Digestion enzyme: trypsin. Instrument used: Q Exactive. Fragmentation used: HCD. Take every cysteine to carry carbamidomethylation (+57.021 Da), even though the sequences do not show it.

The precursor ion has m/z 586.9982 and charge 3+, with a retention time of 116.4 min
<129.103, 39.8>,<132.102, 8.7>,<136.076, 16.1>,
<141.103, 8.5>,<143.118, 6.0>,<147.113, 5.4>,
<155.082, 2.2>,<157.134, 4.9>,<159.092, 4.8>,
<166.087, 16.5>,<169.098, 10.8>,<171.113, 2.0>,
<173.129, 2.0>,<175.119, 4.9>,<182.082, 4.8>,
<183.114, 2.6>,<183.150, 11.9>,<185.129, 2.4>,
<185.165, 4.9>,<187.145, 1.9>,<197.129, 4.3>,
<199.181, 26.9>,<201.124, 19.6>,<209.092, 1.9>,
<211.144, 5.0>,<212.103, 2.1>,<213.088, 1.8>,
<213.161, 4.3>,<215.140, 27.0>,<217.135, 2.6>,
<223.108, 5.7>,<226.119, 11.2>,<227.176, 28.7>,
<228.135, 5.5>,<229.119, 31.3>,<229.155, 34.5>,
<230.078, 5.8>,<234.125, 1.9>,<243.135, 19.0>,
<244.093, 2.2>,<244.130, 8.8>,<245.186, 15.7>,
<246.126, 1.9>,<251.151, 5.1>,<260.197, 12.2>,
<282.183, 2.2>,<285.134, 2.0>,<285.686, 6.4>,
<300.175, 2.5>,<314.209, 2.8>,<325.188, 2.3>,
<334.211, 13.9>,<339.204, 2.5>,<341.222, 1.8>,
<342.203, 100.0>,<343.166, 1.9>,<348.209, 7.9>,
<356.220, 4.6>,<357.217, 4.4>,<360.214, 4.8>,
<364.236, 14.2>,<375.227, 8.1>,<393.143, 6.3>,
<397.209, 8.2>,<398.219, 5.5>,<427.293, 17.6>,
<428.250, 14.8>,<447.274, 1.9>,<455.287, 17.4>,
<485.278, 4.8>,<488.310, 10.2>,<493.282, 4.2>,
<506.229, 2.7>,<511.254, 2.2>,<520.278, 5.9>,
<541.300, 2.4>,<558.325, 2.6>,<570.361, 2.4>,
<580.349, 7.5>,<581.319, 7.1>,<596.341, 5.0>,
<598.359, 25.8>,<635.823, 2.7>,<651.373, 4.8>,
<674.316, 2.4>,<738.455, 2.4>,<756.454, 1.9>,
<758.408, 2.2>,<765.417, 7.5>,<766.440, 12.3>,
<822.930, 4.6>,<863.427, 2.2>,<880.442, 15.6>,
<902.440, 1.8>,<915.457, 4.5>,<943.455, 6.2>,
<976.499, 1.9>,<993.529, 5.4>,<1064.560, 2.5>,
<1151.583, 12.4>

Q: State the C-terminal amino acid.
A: Leucine or isoleucine, i.e. L/I.

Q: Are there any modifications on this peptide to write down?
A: No reportable modification.

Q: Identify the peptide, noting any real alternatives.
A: GLKEGIPALDNYLDKL (prob. 99%)

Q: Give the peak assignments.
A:
  132.102 y1+
  136.076 Imm-Y
  141.103 b3-H2O++
  143.118 a2+
  171.113 b2+
  260.197 y2+
  282.183 b3-NH3+
  339.204 b7-H2O++
  348.209 b7++
  357.217 y3-H2O+
  375.227 y3+
  393.143 int. DNY
  397.209 int. EGIP
  428.250 b4+
  485.278 b5+
  488.310 y4+
  506.229 int. LDNY
  511.254 int. PALDN
  520.278 int. YLDK
  570.361 a6+
  580.349 b6-H2O+
  581.319 y10++
  598.359 b6+
  651.373 y5+
  674.316 int. PALDNY
  738.455 a8+
  765.417 y6+
  766.440 b8+
  863.427 y7-NH3+
  880.442 y7+
  976.499 y8-NH3+
  993.529 y8+
  1064.560 y9+

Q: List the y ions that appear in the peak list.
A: y1, y2, y3, y4, y5, y6, y7, y8, y9 and y10.

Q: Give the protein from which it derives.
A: Tr-type G domain-containing protein (NEMVEDRAFT_v1g162182, A7RSB9), residues 816 to 831; it is shared, with other genes numbering 1.

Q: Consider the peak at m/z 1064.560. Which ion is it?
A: The ion observed at m/z 1064.560 is y9+. It represents the last 9 residues (ALDNYLDKL), charge 1+.

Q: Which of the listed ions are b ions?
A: b2, b4, b5, b6, b7 and b8.